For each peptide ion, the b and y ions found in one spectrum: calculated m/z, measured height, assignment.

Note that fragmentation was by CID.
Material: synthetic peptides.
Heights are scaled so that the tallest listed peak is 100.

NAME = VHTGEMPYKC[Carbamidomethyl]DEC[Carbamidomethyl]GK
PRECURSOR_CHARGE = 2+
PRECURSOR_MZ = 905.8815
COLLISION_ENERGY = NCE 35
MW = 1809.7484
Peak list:
(338.182,10) (b3)
(364.165,13) (y3)
(395.204,2) (b4)
(493.208,25) (y4)
(524.246,14) (b5)
(578.742,2) (y9²⁺)
(608.234,9) (y5)
(644.262,6) (y10²⁺)
(655.287,39) (b6)
(659.781,1) (b11²⁺)
(724.303,2) (b12²⁺)
(737.294,7) (y12²⁺)
(752.340,3) (b7)
(768.265,30) (y6)
(787.818,96) (y13²⁺)
(804.318,9) (b13²⁺)
(832.829,17) (b14²⁺)
(856.347,39) (y14²⁺)
(896.360,76) (y7)
(915.403,5) (b8)
(1043.498,16) (b9)
(1059.423,7) (y8)
(1156.476,100) (y9)
(1203.529,2) (b10)
(1287.517,32) (y10)
(1318.555,29) (b11)
(1416.559,7) (y11)
(1447.598,17) (b12)
(1473.581,30) (y12)
(1574.628,28) (y13)
(1607.629,2) (b13)
(1664.650,1) (b14)

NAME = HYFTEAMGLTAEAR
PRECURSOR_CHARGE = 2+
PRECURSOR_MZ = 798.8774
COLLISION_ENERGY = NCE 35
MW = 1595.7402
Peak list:
(246.156,3) (y2)
(301.130,28) (b2)
(375.199,3) (y3)
(446.236,4) (y4)
(448.198,5) (b3)
(547.283,13) (y5)
(549.246,3) (b4)
(575.282,1) (y11²⁺)
(611.782,1) (b11²⁺)
(648.816,2) (y12²⁺)
(660.367,11) (y6)
(676.303,2) (b12²⁺)
(678.288,11) (b5)
(711.822,2) (b13²⁺)
(717.389,35) (y7)
(730.348,4) (y13²⁺)
(749.325,19) (b6)
(848.429,24) (y8)
(880.366,19) (b7)
(919.467,32) (y9)
(937.387,5) (b8)
(1048.509,17) (y10)
(1050.471,11) (b9)
(1149.557,40) (y11)
(1151.519,6) (b10)
(1222.556,3) (b11)
(1296.625,100) (y12)
(1351.599,10) (b12)
(1422.636,2) (b13)
(1459.689,18) (y13)

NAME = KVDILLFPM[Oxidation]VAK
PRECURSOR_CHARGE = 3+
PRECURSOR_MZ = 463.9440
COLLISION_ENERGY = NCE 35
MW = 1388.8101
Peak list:
(147.113,1) (y1)
(281.157,25) (y5²⁺)
(285.186,4) (b5²⁺)
(317.218,1) (y3)
(341.729,19) (b6²⁺)
(343.198,2) (b3)
(354.691,34) (y6²⁺)
(411.233,10) (y7²⁺)
(415.263,57) (b7²⁺)
(456.282,9) (b4)
(561.307,100) (y5)
(569.366,36) (b5)
(622.360,5) (b11²⁺)
(682.450,67) (b6)
(708.375,32) (y6)
(821.459,9) (y7)
(829.518,9) (b7)

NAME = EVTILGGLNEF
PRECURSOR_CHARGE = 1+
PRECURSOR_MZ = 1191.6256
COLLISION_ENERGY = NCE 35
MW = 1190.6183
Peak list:
(409.172,3) (y3)
(443.250,3) (b4)
(522.256,2) (y4)
(556.334,7) (b5)
(579.277,4) (y5)
(613.356,3) (b6)
(636.299,30) (y6)
(670.377,11) (b7)
(749.383,47) (y7)
(783.461,30) (b8)
(862.467,24) (y8)
(897.504,21) (b9)
(963.515,24) (y9)
(1026.547,100) (b10)

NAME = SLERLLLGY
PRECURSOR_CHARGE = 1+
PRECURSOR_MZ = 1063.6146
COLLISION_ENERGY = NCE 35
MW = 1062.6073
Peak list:
(330.166,1) (b3)
(486.267,28) (b4)
(599.351,10) (b5)
(712.435,18) (b6)
(734.456,100) (y6)
(825.519,28) (b7)
(863.499,8) (y7)
(882.541,49) (b8)
(976.583,4) (y8)

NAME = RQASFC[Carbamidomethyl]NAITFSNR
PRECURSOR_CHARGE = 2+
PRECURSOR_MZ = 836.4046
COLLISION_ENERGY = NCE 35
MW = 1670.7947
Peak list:
(285.167,4) (b2)
(289.162,4) (y2)
(356.204,6) (b3)
(376.194,4) (y3)
(404.719,2) (y7²⁺)
(432.693,4) (b7²⁺)
(443.236,5) (b4)
(461.741,2) (y8²⁺)
(468.211,10) (b8²⁺)
(523.262,14) (y4)
(524.753,4) (b9²⁺)
(541.756,2) (y9²⁺)
(575.277,9) (b10²⁺)
(590.305,19) (b5)
(615.290,5) (y10²⁺)
(624.310,20) (y5)
(648.811,1) (b11²⁺)
(658.806,9) (y11²⁺)
(692.327,9) (b12²⁺)
(694.325,5) (y12²⁺)
(737.394,20) (y6)
(749.349,9) (b13²⁺)
(750.335,15) (b6)
(758.354,10) (y13²⁺)
(808.431,100) (y7)
(864.378,18) (b7)
(922.474,12) (y8)
(935.415,27) (b8)
(1048.499,70) (b9)
(1082.505,12) (y9)
(1149.547,27) (b10)
(1229.573,11) (y10)
(1296.615,21) (b11)
(1316.605,12) (y11)
(1383.647,12) (b12)
(1387.642,24) (y12)
(1497.690,35) (b13)
(1515.701,40) (y13)